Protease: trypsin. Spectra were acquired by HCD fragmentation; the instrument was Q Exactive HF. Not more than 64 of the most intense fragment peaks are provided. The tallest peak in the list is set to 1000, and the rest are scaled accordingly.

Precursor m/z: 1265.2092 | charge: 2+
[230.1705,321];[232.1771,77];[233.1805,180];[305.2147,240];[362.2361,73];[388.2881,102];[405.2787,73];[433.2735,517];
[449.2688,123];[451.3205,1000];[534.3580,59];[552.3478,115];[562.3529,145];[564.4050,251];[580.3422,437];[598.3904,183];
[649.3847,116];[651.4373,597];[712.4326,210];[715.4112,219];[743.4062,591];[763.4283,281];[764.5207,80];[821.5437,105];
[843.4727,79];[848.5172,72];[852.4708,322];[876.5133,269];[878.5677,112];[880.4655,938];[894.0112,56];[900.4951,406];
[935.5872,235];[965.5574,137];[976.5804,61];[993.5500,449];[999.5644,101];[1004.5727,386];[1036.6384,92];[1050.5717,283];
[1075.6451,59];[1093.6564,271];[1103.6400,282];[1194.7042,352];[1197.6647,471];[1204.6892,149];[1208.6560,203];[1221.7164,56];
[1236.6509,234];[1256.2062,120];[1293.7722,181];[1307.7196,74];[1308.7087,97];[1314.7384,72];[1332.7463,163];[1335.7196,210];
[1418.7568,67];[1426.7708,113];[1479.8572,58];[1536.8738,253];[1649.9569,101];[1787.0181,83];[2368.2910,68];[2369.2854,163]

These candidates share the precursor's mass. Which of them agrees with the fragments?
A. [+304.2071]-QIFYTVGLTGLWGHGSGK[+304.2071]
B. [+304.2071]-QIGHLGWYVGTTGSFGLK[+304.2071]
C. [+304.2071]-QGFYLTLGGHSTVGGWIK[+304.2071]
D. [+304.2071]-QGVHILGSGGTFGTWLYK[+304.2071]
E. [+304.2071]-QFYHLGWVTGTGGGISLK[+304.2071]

E fits best. Matching b and y ions: 2 for A, 3 for B, 3 for C, 2 for D and 24 for E.

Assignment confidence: 99%
Peaks accounted for: 451.3205 y1+, 564.4050 y2+, 651.4373 y3+, 764.5207 y4+, 821.5437 y5+, 878.5677 y6+, 935.5872 y7+, 1036.6384 y8+, 1093.6564 y9+, 1194.7042 y10+, 1293.7722 y11+, 1479.8572 y12+, 1536.8738 y13+, 1649.9569 y14+, 1787.0181 y15+, 894.0112 y15++, 433.2735 b1+, 580.3422 b2+, 743.4062 b3+, 880.4655 b4+, 993.5500 b5+, 1050.5717 b6+, 1236.6509 b7+, 1335.7196 b8+, 1075.6451 y9-H2O+, 1418.7568 b9-H2O+, 405.2787 a1+, 552.3478 a2+, 715.4112 a3+, 852.4708 a4+, 965.5574 a5+, 1208.6560 a7+, 1307.7196 a8+, 1256.2062 prec-H2O++, 305.2147 whole tag